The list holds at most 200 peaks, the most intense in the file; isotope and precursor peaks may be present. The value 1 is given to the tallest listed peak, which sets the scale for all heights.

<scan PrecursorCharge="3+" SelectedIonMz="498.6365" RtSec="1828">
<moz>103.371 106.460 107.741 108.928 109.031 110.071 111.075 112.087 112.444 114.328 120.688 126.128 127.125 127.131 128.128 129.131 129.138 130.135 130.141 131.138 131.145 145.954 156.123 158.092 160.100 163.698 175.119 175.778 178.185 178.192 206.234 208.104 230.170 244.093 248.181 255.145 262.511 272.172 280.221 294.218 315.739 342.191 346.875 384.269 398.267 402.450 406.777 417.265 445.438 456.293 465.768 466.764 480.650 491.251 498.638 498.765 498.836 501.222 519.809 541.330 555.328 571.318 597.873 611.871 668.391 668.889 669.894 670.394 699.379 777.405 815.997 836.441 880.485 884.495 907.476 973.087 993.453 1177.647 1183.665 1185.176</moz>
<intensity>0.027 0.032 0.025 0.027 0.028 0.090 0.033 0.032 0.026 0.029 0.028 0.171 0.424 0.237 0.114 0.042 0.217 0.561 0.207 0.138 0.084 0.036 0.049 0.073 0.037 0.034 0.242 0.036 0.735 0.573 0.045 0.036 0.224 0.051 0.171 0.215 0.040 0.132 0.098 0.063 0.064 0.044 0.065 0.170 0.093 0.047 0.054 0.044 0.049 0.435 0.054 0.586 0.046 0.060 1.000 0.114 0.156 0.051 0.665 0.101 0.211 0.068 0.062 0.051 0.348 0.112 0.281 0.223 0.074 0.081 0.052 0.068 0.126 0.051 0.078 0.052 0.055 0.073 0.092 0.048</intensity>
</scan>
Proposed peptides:
1. (tmt)-K(tmt)AHQDALPR (confident)
Precursor error: -0.2 ppm; Taxon: Homo sapiens; Peptide ends: one end was not made by the enzyme; Order not shown by the fragments: none
Matched peaks: 498.638 is parent(3+), 519.809 is b5(2+), 130.135 is reporter, 456.293 is y4, 127.125 is reporter, 175.119 is y1, 127.131 is reporter, 230.170 is cleaved tag, 129.138 is reporter, 255.145 is y2-17, 555.328 is b6(2+), 130.141 is reporter, 126.128 is reporter, 131.138 is reporter, 272.172 is y2, 128.128 is reporter, 398.267 is b3(2+), 110.071 is immonium H, 131.145 is reporter, 907.476 is y8, 699.379 is y6, 158.092 is y1-17, 836.441 is y7, 571.318 is y5, 294.218 is b1(2+), 611.871 is b7(2+), 129.131 is reporter, 112.087 is immonium R-17

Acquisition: The origin of the sample is Homo sapiens. Micro-dissected arteriolar rings lysed in urea/thiourea/CHAPS buffer, FASP tryptic digestion, TMT 10-plex labelling, pooled, high-pH reverse-phase offline fractionation, low-pH nano-LC-MS/MS with data-dependent top-15 HCD on Orbitrap. Digest: trypsin. Instrument = Q Exactive; fragmentation = HCD.